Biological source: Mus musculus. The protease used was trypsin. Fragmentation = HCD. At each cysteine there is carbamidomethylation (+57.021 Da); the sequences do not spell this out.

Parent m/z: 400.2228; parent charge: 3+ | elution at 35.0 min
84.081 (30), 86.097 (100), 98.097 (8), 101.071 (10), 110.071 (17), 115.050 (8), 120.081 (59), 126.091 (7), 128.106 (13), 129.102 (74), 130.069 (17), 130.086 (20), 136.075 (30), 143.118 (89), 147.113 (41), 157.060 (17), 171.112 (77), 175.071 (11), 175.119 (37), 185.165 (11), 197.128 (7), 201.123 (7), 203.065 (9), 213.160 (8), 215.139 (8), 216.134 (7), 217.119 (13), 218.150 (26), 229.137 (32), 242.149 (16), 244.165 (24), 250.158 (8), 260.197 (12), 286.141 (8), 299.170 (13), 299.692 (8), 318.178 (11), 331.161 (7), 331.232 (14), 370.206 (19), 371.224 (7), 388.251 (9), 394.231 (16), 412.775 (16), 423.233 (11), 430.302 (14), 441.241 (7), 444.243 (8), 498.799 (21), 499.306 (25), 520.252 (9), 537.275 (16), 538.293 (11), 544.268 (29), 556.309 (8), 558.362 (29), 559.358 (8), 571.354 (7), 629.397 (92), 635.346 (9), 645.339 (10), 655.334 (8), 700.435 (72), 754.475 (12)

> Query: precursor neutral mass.
Multiplying (m/z − 1.00728) by 3 gives a neutral mass of 1197.647 Da.

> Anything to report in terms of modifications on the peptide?
Negative.

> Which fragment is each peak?
- 175.119: y(1) +R
- 499.306: y(4) +PAR
- 250.158: y(4)^2
- 299.692: y(5)^2 +V
- 412.775: y(7)^2 +LI
- 498.799: y(9)^2 +GD
- 556.309: y(10)^2 +D
- 203.065: b(2) +SD
- 175.071: a(2)
- 86.097: L/I immonium

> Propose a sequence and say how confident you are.
SDGDLIVPARR, 99%
Probably mixed in: LSKDPNIVIAK, 3+, precursor 399.91. Ions: y(1) 147.113, b(2) 201.123, y(2) 218.150, y(3) 331.232, y(4) 430.302, b(4) 444.243, b(6) 655.334, y(7) 754.475